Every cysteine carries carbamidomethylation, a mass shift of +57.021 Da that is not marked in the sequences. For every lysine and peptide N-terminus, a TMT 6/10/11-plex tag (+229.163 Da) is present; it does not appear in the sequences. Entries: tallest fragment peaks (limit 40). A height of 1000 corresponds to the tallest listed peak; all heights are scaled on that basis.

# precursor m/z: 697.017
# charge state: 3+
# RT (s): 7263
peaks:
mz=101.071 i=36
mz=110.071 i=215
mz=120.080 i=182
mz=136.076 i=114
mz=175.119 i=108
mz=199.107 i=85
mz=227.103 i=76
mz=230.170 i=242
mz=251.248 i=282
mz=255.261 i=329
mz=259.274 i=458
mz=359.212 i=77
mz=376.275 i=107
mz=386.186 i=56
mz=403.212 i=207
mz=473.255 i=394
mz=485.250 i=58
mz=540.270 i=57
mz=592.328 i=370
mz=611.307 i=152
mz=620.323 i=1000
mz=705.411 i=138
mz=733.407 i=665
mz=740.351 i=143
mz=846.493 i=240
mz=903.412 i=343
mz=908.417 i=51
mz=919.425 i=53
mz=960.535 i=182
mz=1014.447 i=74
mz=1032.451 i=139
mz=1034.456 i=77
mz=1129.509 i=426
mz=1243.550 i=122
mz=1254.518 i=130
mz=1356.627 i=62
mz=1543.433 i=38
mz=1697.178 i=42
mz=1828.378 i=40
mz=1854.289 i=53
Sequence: ENFIINPEYEAHPMR 99%
Theoretical neutral mass: 2088.0302 Da | Bonds covered: 13 of 14 | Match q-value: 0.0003 | Source protein: Radial spoke head protein 4A (MGAL_10B056313, A0A8B6FT60) | Location: 333-347 | Protein's organism: Mytilus galloprovincialis | Neutral mass: 2088.029 Da
Annotation: 110.071 = imm H, 120.080 = imm F, 136.076 = imm Y, 175.119 = y_1, 199.107 = internal PE-CO, 227.103 = internal PE, 230.170 = cleaved tag, 359.212 = b_1, 386.186 = y_3-NH3, 403.212 = y_3, 473.255 = b_2, 540.270 = y_4, 592.328 = a_3, 611.307 = y_5, 620.323 = b_3, 705.411 = a_4, 733.407 = b_4, 740.351 = y_6, 846.493 = b_5, 903.412 = y_7, 960.535 = b_6, 1014.447 = y_8-H2O, 1032.451 = y_8, 1129.509 = y_9, 1243.550 = y_10, 1356.627 = y_11

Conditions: Source species: Mytilus galloprovincialis. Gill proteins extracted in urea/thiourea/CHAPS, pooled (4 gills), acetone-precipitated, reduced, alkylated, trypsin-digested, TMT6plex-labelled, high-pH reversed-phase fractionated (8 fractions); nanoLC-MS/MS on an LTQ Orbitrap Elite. Peptides were produced with trypsin as the protease. The mass spectrometer used for acquisition was LTQ Orbitrap Elite.